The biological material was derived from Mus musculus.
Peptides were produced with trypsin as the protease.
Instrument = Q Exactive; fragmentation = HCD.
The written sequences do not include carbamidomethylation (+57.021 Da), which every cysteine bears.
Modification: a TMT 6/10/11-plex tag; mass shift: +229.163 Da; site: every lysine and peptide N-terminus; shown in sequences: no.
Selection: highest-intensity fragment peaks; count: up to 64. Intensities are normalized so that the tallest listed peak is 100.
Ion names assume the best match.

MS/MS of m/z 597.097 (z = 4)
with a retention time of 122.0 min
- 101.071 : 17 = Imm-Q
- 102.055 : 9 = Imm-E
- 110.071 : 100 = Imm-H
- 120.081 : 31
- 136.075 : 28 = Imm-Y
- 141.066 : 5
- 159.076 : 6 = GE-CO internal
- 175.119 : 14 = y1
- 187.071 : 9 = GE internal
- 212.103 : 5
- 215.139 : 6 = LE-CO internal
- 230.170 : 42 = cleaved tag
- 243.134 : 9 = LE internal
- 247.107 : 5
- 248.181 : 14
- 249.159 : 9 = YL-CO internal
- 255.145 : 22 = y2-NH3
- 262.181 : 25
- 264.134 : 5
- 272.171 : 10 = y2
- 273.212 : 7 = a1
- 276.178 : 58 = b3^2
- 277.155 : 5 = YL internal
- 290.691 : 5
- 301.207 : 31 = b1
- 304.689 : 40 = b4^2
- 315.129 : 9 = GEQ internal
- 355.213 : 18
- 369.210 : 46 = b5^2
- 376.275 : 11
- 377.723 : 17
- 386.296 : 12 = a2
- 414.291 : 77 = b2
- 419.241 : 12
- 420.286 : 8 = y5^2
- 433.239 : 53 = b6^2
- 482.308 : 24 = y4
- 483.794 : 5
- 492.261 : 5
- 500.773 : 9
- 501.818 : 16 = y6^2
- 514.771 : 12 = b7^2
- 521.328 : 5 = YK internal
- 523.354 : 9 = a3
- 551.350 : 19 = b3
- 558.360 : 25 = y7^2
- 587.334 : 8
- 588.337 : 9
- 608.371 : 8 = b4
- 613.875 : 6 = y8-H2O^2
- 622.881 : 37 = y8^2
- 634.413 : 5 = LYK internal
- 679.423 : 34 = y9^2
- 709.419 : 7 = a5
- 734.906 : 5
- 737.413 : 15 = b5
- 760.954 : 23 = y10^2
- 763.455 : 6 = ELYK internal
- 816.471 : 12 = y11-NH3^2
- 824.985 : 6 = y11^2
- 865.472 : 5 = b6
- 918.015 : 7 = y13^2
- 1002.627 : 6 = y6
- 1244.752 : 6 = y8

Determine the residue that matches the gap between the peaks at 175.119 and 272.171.
gap=97.052; residue=proline (P); residue mass=97.053

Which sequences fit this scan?
ALHGEQYLELYKPLPR (confidence 99%)

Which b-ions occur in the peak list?
b1, b2, b3, b4, b5, b6 and b7.

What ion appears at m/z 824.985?
The m/z 824.985 peak is y11^2, meaning the last 11 residues (QYLELYKPLPR), charge 2+.

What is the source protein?
Peroxisomal multifunctional enzyme type 2 (Hsd17b4, P51660), residues 403 to 418.

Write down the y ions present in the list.
y1, y2, y4, y5, y6, y7, y8, y9, y10, y11 and y13.